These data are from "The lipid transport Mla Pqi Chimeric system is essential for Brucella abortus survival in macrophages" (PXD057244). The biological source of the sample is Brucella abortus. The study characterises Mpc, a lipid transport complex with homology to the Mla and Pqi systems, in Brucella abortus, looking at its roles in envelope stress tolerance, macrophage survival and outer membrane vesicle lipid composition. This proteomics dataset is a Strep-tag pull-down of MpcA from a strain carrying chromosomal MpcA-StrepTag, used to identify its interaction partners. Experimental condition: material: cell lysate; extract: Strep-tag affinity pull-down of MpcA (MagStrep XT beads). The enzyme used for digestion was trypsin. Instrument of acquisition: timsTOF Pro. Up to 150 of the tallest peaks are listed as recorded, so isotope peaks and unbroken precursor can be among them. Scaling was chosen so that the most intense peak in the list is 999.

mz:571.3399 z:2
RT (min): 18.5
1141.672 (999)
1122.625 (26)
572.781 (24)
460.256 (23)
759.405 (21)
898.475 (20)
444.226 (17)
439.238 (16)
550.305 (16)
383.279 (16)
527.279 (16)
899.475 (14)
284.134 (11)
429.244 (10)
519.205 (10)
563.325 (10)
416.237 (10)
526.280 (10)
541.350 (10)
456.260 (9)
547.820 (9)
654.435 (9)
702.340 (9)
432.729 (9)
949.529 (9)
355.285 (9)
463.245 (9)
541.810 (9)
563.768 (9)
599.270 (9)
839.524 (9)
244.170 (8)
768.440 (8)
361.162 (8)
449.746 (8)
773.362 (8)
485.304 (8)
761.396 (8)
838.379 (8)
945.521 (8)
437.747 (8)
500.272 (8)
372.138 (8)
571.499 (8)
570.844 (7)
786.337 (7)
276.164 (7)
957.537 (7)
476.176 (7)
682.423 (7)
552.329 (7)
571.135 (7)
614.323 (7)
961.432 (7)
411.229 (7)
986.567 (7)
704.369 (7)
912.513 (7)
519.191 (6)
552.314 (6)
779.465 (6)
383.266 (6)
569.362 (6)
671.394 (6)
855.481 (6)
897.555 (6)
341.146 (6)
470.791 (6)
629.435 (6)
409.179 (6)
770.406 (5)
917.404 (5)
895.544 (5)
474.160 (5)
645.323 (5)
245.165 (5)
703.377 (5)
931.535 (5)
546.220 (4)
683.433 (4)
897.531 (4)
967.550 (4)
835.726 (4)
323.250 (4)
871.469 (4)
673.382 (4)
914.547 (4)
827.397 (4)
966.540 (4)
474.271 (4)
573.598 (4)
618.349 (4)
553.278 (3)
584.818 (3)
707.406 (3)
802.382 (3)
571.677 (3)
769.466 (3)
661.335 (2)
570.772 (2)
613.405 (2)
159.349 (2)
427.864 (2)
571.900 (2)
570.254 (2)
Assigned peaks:
y2 +TR 276.16
y4 +PS 460.26
y7 +GEI 759.41
b3 +ILR 383.28
b6 +GEI 682.42
b7 +P 779.47
b9 +ST 967.55
y8-NH3 898.48
y8-NH3++ 449.75
b5-NH3 552.31
b9-H2O 949.53
a3 355.29
a6 654.44
p 1141.67
y8-NH3 iso1 899.48
Rank 1: ILRGEIPSTR
Chance of being right: 60%
Alternative assignments: something unlisted, probability 40%